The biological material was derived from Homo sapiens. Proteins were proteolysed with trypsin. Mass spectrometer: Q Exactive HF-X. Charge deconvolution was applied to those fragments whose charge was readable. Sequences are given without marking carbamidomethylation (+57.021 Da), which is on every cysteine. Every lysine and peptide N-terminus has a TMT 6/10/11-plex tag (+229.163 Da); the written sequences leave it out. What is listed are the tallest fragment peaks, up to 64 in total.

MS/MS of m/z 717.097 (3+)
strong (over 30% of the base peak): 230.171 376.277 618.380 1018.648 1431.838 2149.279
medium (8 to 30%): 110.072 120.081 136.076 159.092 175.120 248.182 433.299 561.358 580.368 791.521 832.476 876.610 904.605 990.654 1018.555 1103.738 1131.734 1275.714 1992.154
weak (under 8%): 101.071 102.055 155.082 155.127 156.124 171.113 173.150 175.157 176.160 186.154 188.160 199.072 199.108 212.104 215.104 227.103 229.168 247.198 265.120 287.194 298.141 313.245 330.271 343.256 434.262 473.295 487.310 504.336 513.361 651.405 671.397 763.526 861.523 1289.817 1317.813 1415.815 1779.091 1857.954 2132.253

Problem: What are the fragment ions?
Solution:
ion	m/z
y_1 +K	376.28
y_2 +Q	504.34
y_3 +G	561.36
y_4 +G	618.38
y_6 +DV	832.48
y_7 +W	1018.56
b_1 +G	287.19
b_2 +F	434.26
b_3 +K	791.52
b_4 +L	904.61
b_5 +N	1018.65
b_6 +I	1131.73
b_7 +W	1317.81
y_2-NH3	487.31
b_8-NH3	1415.82
a_3	763.53
a_4	876.61
a_5	990.65
a_6	1103.74
a_7	1289.82
precursor	2149.28
imm Q	101.07
imm F	120.08
imm W	159.09
intact tag	230.17

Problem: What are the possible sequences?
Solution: GFKLNIWDVGGQK [confident]

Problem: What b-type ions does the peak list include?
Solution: b1, b2, b3, b4, b5, b6 and b7.

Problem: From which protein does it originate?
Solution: ADP-ribosylation factor-like protein 2 (ARL2, P36404), residues 59 to 71.

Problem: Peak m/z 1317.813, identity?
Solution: Peak m/z 1317.813 -> b_7: the first 7 residues (GFKLNIW), charge 1+.

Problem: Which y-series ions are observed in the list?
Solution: y1, y2, y3, y4, y6 and y7.